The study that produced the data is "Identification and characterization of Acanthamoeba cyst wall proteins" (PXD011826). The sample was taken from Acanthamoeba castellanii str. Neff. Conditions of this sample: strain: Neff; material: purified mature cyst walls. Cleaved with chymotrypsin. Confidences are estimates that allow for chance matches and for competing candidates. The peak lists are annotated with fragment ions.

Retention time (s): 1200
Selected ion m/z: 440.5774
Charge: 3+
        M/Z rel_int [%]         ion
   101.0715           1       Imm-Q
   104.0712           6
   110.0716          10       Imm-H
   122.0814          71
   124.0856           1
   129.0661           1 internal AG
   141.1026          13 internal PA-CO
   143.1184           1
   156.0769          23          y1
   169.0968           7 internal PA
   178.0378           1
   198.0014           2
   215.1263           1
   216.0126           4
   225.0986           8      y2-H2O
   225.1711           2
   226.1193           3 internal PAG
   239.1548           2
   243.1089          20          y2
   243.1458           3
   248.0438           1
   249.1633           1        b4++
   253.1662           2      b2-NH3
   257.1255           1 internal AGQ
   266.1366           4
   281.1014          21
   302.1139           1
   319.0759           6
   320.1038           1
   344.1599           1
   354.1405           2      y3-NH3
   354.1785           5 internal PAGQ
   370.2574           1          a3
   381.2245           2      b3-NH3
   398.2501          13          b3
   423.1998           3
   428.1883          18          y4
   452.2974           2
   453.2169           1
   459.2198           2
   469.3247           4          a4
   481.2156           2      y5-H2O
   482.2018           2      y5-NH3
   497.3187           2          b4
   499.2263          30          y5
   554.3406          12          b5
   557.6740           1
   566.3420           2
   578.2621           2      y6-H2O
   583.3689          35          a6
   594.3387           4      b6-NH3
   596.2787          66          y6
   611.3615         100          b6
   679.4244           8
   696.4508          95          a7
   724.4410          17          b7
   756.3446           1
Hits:
1) RLQVGGIPAGQSH 99%
PTMs: none; Elemental formula: C56H94N20O17; Precursor error: -0.2 ppm; Explained intensity: 77%; Cleavage: one end was not made by the enzyme; Order not fixed by the main ion series: R1-Q3, G10-Q11